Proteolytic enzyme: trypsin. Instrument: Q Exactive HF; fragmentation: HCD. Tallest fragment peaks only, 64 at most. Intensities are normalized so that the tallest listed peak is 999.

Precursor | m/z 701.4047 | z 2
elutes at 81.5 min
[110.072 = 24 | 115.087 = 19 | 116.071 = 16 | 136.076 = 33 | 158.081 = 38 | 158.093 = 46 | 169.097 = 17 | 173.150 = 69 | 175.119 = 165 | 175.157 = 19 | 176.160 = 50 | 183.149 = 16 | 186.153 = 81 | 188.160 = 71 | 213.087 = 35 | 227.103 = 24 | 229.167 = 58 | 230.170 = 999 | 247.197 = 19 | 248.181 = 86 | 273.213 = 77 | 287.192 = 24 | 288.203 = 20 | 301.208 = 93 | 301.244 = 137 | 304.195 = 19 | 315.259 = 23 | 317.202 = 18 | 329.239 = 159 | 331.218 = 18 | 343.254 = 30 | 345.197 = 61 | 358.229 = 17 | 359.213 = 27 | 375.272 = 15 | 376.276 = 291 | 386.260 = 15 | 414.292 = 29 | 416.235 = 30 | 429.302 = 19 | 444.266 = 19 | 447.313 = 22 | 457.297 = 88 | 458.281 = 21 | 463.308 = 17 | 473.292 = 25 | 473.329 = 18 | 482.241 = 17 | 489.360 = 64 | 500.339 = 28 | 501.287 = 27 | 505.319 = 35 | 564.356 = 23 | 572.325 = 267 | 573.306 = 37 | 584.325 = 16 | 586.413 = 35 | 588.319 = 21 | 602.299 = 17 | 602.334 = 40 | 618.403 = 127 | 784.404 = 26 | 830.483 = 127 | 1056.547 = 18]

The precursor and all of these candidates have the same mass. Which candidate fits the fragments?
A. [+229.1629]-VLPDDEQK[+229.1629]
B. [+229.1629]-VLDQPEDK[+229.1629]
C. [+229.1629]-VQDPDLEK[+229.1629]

Option C: [+229.1629]-VQDPDLEK[+229.1629]. A count of matched b and y ions gives 2 for A, 2 for B and 8 for C.

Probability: 98%
Ion assignments: 230.170 intact tag | 301.244 a1+ | 329.239 b1+ | 376.276 y1+ | 429.302 a2+ | 457.297 b2+ | 505.319 y2+ | 572.325 b3+ | 618.403 y3+ | 784.404 b5+ | 830.483 y5+ | 1056.547 y7-NH3+